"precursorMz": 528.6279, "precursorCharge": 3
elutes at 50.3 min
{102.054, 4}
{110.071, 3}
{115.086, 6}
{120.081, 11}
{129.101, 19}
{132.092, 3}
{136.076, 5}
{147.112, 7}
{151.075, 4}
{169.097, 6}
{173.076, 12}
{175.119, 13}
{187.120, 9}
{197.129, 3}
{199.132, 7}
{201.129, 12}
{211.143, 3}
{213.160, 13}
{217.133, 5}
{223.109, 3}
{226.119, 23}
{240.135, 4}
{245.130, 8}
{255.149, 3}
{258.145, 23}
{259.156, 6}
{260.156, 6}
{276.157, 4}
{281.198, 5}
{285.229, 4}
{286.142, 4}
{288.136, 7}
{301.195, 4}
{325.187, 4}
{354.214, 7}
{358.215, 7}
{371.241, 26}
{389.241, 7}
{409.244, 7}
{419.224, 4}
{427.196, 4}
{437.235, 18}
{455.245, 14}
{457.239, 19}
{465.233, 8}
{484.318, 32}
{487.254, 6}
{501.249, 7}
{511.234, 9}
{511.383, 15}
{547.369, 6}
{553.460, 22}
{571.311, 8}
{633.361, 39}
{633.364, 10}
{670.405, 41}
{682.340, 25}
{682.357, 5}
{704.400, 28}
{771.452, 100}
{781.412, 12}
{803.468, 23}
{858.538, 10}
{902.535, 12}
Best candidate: LVEDPQVVAPFLEK
Certainty: secure, 99%
Precursor mass error: +0.8 ppm
Share of listed intensity explained: 31%
Bond coverage: 8 of 13
Precursor neutral mass: 1582.862 Da
Residues the ladder does not order: L1-V2, E3-Q6, P10-F11
Interpreted peaks: 102.054 -> imm(E), 120.081 -> imm(F), 129.101 -> y1-H2O, 147.112 -> y1, 213.160 -> b2, 258.145 -> y2-H2O, 276.157 -> y2, 325.187 -> internal PQV, 358.215 -> internal PFL, 389.241 -> y3, 487.254 -> internal PFLE, 633.361 -> y5, 682.340 -> b6, 704.400 -> y6, 781.412 -> b7, 803.468 -> y7, 902.535 -> y8

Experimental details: enzyme=trypsin.